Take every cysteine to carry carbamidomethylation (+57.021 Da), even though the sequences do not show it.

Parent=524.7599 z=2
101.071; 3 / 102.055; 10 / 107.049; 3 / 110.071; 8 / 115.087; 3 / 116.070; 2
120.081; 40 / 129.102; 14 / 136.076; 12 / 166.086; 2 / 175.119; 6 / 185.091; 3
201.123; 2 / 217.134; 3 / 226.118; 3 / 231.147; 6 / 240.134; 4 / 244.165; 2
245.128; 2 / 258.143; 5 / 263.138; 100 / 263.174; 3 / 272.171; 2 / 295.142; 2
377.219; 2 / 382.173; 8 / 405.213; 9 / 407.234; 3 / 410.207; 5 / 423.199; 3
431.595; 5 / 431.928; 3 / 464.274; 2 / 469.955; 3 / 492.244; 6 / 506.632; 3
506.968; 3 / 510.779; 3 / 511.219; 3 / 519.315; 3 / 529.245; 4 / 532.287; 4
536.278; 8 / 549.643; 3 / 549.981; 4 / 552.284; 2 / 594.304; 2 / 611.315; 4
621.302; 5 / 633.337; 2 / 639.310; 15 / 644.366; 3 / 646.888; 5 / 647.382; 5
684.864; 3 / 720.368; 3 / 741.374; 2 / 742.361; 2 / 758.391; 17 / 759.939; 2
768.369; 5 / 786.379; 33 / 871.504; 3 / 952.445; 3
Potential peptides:
* KESFFFPF: 98%
Modified residues: none
Chemical formula: C55H69N9O12
Calculated mass: 1047.5066 Da
Mass error: -1.3 ppm
Explained intensity: 57%
Bond coverage: 5 of 7
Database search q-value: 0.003
Observed mass: 1047.505 Da
Specificity: one end was not made by the enzyme
Marked peaks: 102.055: Imm-E; 120.081: Imm-F; 166.086: y1; 240.134: b2-H2O; 245.128: y2-H2O; 258.143: b2; 263.138: y2; 295.142: int. FF; 382.173: int. SFF; 410.207: y3; 492.244: b4; 511.219: int. ESFF; 529.245: int. SFFF; 611.315: a5; 621.302: b5-H2O; 639.310: b5; 768.369: b6-H2O; 786.379: b6

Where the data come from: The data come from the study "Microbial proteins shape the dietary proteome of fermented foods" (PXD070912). Protease for the digest: trypsin. For these measurements the instrument was Orbitrap Exploris 480 and fragmentation was done by HCD.